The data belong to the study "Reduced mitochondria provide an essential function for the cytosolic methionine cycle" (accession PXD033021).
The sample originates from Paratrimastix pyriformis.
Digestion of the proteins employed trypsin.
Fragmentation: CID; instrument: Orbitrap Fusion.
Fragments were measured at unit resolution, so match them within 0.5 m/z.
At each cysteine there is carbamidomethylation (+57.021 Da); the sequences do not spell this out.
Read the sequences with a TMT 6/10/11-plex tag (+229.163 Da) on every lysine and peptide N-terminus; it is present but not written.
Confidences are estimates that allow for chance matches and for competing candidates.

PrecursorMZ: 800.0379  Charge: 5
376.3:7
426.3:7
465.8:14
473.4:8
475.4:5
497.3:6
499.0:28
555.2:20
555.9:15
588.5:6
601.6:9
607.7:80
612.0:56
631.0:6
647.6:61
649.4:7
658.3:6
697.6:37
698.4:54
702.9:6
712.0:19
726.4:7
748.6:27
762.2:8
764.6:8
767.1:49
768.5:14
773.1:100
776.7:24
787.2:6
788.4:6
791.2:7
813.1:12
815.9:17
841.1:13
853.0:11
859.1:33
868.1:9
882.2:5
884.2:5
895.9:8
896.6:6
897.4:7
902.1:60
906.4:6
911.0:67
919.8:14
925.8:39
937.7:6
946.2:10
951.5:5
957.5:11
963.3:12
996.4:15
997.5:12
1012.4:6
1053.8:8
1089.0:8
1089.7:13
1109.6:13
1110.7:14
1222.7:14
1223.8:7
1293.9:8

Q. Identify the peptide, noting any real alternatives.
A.
1. IGTNM(ox)YALLAEEEPQEAAPVQTPPKPVAAEK (confidence 99%)

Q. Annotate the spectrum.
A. 376.3 y1; 647.6 y4; 748.6 y10^2+; 911.0 y13^2+; 946.2 y14^2+; 773.1 y18^3+; 815.9 y19^3+; 859.1 y20^3+; 902.1 y21^3+; 963.3 y23^3+; 996.4 b7; 499.0 b7^2+; 1109.6 b8; 1222.7 b9; 612.0 b9^2+; 1293.9 b10; 712.0 b11^2+; 776.7 b12^2+; 841.1 b13^2+; 1053.8 b17^2+; 1089.0 b18^2+; 473.4 a3; 925.8 y22^3+ or b6; 1223.8 b9 isotope

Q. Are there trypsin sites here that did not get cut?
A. No, none.